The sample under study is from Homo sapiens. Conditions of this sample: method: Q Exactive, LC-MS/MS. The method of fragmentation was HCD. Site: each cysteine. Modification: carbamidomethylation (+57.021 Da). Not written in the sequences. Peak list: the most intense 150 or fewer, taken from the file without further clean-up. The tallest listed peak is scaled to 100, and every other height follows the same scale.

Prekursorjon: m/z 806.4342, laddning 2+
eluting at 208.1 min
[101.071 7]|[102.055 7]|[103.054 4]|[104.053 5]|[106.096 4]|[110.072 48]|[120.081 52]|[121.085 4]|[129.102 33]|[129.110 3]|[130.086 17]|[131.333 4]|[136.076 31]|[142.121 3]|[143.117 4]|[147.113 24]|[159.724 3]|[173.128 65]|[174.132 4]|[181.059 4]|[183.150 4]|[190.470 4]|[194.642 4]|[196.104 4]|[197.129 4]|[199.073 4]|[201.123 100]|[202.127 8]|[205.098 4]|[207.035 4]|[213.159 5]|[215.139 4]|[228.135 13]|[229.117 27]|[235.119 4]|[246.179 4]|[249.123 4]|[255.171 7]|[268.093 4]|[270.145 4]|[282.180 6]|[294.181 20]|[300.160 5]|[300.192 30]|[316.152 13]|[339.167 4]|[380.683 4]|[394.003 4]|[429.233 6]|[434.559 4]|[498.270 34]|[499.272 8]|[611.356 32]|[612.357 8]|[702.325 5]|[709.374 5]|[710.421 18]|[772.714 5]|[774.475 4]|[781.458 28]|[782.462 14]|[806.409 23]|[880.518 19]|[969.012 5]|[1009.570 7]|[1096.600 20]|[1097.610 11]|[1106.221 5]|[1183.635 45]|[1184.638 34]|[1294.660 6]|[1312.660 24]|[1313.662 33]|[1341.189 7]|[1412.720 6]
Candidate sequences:
- SLVESSEVAVIGFFK, probability 99%
Modified residues: none
Elemental formula: C75H118N16O23
Calculated mass: 1610.8556 Da
Share of listed intensity explained: 68%
From protein: Protein disulfide-isomerase (P4HB, P07237)
Residues the ladder does not order: S1-L2, G12-F13
Ion assignments: 102.055 [immonium E]; 120.081 [immonium F]; 121.085 [immonium F M+1]; 129.102 [y1-H2O]; 130.086 [y1-NH3]; 147.113 [y1]; 173.128 [a2]; 174.132 [a2 M+1]; 201.123 [b2]; 202.127 [b2 M+1]; 205.098 [internal GF]; 213.159 [internal LV]; 229.117 [internal VE]; 282.180 [b3-H2O]; 294.181 [y2]; 300.192 [b3]; 316.152 [internal VES]; 429.233 [b4]; 498.270 [y4]; 499.272 [y4 M+1]; 611.356 [y5]; 612.357 [y5 M+1]; 710.421 [y6]; 781.458 [y7]; 782.462 [y7 M+1]; 880.518 [y8]; 1009.570 [y9]; 1096.600 [y10]; 1097.610 [y10 M+1]; 1183.635 [y11]; 1184.638 [y11 M+1]; 1294.660 [y12-H2O]